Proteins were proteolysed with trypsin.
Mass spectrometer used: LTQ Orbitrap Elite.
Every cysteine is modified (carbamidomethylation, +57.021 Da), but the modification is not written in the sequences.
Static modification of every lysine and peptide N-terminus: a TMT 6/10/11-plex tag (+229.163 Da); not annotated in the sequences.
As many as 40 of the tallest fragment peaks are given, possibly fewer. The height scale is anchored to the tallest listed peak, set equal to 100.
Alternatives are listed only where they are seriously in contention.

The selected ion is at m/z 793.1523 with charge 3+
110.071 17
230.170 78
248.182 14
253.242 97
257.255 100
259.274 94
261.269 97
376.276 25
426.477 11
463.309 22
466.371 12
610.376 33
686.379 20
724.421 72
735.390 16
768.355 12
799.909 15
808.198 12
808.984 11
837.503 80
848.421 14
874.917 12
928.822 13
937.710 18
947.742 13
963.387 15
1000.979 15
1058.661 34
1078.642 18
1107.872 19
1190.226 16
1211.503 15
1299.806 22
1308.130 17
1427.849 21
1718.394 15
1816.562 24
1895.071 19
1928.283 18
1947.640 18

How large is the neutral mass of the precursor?
Neutral mass = 3 × (m/z − 1.00728) = 2376.435 Da.

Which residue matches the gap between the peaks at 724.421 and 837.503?
Delta = 113.082; match: leucine or isoleucine (L/I) (residue mass 113.084).

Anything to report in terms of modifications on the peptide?
No, none to report.

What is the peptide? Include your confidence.
KLQTELQQIINFSK - 99%

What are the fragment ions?
y1 376.28
y2 463.31
y3 610.38
y4 724.42
y5 837.50
y7 1078.64
b5 1058.66
b7 1299.81
b8 1427.85
whole tag 230.17

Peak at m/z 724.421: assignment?
The annotation at m/z 724.421 is y4, which stands for the last 4 residues (NFSK), charge 1+.

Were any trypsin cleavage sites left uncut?
1, namely after K1.

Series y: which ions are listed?
y1, y2, y3, y4, y5 and y7.

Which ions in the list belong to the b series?
b5, b7 and b8.